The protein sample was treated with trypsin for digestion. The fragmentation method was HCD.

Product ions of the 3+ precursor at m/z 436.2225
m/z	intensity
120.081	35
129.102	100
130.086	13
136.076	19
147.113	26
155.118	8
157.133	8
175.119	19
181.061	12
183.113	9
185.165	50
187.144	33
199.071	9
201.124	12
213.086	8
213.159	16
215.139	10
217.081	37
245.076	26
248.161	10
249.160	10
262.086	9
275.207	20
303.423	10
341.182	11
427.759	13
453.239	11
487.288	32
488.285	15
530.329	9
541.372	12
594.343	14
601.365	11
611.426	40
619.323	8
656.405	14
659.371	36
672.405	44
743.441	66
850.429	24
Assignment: DELVDFTPDKK
Posterior probability: 99%
Mods: none
Formula: C58H91N13O21
Theoretical neutral mass: 1305.6452 Da
Precursor error: +0.3 ppm
Bonds covered: 5 of 10
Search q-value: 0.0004
Observed mass: 1305.646 Da
Residues the ladder does not order: D1-E2, L3-V4, D5-T7, P8-D9
Annotation: 147.113 is y1; 275.207 is y2; 487.288 is y4; 850.429 is y7; 245.076 is b2; 129.102 is y1-H2O; 130.086 is y1-NH3; 217.081 is a2; 341.182 is int(PDK); 120.081 is immonium F